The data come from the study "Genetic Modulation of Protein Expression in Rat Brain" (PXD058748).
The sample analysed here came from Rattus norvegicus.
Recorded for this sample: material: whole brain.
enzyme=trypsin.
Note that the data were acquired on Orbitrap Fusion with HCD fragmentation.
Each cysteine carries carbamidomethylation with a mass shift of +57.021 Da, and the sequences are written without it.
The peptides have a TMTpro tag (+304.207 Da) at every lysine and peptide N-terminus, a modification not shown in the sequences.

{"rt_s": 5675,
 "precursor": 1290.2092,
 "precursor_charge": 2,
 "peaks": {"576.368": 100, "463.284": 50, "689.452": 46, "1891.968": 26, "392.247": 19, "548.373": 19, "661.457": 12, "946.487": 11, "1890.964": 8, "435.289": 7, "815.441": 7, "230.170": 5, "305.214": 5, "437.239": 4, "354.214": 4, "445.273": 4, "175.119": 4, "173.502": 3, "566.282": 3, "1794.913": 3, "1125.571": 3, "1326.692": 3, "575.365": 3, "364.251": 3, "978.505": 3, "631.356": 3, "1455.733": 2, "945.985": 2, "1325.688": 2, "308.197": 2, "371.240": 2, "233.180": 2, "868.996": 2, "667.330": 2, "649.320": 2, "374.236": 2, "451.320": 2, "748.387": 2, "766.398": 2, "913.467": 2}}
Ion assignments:
y1 +R	175.119
y3 +PV	371.240
y5 +PY	631.356
y7 +PS	815.441
y8 +Y	978.505
y9 +F	1125.571
y11 +TV	1325.688
y16	1890.964
y16++	945.985
b1 +S	392.247
b2 +A	463.284
b3 +L	576.368
b4 +I	689.452
y3-NH3	354.214
b2-H2O	445.273
a1	364.251
a2	435.289
a3	548.373
a4	661.457
int. IPP	308.197
int. PPLE	437.239
int. PPLEE	566.282
int. PPLEET	667.330
tag ion	305.214
y11 isotope	1326.692
Interpretation: SALIPPLEETVFYPSPYPVR (0.99)
Chemical formula: C117[13C]7H188N24[15N]2O33
Precursor mass error: +1.2 ppm
Bond coverage: 11 of 19
Protein's organism: Rattus norvegicus
Precursor neutral mass: 2578.404 Da